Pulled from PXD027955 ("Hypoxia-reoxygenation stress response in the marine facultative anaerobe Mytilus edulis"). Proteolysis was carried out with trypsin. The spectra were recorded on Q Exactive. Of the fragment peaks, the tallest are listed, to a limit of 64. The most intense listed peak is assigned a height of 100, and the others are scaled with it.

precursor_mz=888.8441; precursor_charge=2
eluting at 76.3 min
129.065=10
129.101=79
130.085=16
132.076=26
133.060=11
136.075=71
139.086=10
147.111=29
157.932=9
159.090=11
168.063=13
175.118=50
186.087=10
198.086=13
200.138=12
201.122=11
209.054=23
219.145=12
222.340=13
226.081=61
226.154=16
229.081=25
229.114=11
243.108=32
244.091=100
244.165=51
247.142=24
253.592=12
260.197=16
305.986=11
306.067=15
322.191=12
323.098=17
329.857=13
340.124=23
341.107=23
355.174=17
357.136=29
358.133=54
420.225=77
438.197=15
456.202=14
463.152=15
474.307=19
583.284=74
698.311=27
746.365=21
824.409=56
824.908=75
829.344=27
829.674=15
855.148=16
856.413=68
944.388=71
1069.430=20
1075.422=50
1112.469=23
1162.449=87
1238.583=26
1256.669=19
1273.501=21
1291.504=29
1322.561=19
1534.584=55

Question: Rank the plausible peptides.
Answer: NQDQESMDMDYC[+57.0215]IK (near certain)

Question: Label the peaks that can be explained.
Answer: 129.101 y1-H2O, 130.085 y1-NH3, 136.075 imm(Y), 147.111 y1, 226.081 b2-NH3, 243.108 b2, 244.091 int. QD, 260.197 y2, 340.124 b3-H2O, 341.107 b3-NH3, 358.133 b3, 420.225 y3, 583.284 y4, 698.311 y5, 829.344 y6, 944.388 y7, 1075.422 y8, 1162.449 y9, 1273.501 y10-H2O, 1291.504 y10, 1534.584 y12

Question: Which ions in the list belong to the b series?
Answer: b2 and b3.

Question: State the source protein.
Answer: LRPPRC (MEDL_48051, A0A8S3TNW7), residues 387 to 400 (other genes whose proteins hold it: 1).

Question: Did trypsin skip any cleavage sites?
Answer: No, none.

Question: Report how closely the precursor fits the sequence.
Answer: Using the theoretical m/z of 888.8473, one obtains an error of -3.6 ppm.